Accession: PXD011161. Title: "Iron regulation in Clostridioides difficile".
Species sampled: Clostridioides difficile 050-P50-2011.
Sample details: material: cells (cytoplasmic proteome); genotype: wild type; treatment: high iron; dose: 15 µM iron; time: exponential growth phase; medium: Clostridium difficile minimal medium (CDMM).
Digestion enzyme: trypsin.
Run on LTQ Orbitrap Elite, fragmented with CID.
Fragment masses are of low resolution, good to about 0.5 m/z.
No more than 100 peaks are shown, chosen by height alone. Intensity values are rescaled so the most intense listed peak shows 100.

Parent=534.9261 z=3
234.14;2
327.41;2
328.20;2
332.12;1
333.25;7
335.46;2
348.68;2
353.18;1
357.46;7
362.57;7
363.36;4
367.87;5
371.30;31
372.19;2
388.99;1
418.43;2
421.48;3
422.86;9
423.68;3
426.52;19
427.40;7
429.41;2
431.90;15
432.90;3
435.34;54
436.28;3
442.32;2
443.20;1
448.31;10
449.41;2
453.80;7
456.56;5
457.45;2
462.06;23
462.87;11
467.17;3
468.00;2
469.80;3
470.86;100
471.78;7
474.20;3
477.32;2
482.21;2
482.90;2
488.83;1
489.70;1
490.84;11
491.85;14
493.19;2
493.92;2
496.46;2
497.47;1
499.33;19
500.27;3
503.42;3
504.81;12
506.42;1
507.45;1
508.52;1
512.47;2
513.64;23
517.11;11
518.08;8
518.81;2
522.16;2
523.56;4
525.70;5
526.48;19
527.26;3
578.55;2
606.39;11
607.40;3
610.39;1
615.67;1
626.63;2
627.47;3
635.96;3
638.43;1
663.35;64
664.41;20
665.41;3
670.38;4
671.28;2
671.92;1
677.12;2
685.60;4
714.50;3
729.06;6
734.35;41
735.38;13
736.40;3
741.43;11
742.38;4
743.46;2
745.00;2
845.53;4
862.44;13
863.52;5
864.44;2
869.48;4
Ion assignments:
m/z 234.14: y_2 +SK
m/z 333.25: y_3 +V
m/z 448.31: y_4 +D
m/z 606.39: y_6 +AS
m/z 663.35: y_7 +G
m/z 734.35: y_8 +A
m/z 367.87: y_8++
m/z 862.44: y_9 +Q
m/z 431.90: y_9++
m/z 670.38: b_7
m/z 741.43: b_8 +A
m/z 371.30: b_8++
m/z 869.48: b_9 +Q
m/z 435.34: b_9++
m/z 470.86: b_10++ +A
m/z 499.33: b_11++ +G
m/z 422.86: y_9-H2O++
m/z 449.41: y_4 M+1
m/z 607.40: y_6 M+1
m/z 664.41: y_7 M+1
m/z 735.38: y_8 M+1
m/z 742.38: b_8 M+1
m/z 863.52: y_9 M+1
Interpretation: GGGRPNMAQAGASDVSK (prob. 99%)
PTMs: none
Theoretical neutral mass: 1601.7580 Da
Protein's organism: Clostridioides difficile
Residues whose order the peaks leave open: G1-M7, A12-S13, S16-K17